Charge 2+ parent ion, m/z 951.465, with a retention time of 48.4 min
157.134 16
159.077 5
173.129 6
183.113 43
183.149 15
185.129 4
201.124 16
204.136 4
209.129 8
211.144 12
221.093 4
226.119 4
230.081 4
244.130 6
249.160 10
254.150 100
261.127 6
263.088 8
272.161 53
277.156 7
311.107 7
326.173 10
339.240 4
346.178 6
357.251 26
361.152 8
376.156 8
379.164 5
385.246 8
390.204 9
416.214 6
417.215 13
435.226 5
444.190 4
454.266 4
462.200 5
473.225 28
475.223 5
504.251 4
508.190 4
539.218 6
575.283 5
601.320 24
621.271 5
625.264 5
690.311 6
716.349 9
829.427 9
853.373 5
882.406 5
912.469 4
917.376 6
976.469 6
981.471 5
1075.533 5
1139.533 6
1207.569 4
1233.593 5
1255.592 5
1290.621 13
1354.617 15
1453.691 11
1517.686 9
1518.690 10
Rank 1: LSAIYGGTYM(ox)LDKPVEE
P(correct): 99%
Formula: C85H132N18O29S
Calculated mass: 1900.9128 Da
Intensity explained: 74%
Bonds covered: 10 of 16
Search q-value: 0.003
Cleavage: one end was not made by the enzyme
Order taken from the database: L1-S2, G6-T8, P14-E17
Interpreted peaks: y(4) at 473.225, y(5) at 601.320, y(6) at 716.349, y(7) at 829.427, y(8) at 976.469, y(9) at 1139.533, y(12) at 1354.617, y(13) at 1517.686, b(2) at 201.124, b(3) at 272.161, b(4) at 385.246, y(8)-CH4SO at 912.469, y(9)-CH4SO at 1075.533, y(12)-CH4SO at 1290.621, y(13)-CH4SO at 1453.691, b(2)-H2O at 183.113, b(3)-H2O at 254.150, a(2) at 173.129, a(4) at 357.251, internal-AI-CO at 157.134, internal-SA at 159.077, internal-AI at 185.129, internal-YG at 221.093, internal-DK at 244.130, internal-IY-CO at 249.160, internal-M(ox)L at 261.127, internal-IY at 277.156, internal-YM(ox) at 311.107, internal-PVE at 326.173, internal-M(ox)LD at 376.156, internal-YGGT at 379.164, internal-SAIY at 435.226, internal-LDKP at 454.266, internal-M(ox)LDK at 504.251, internal-YM(ox)LD at 539.218, y(13) iso1 at 1518.690

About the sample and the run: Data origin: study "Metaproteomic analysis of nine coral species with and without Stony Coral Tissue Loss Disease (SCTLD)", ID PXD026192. Experimental condition: organism: Pseudodiploria clivosa; material: coral nubbin (tissue with skeleton). The enzyme used for digestion was trypsin. The data come from Orbitrap Fusion Lumos.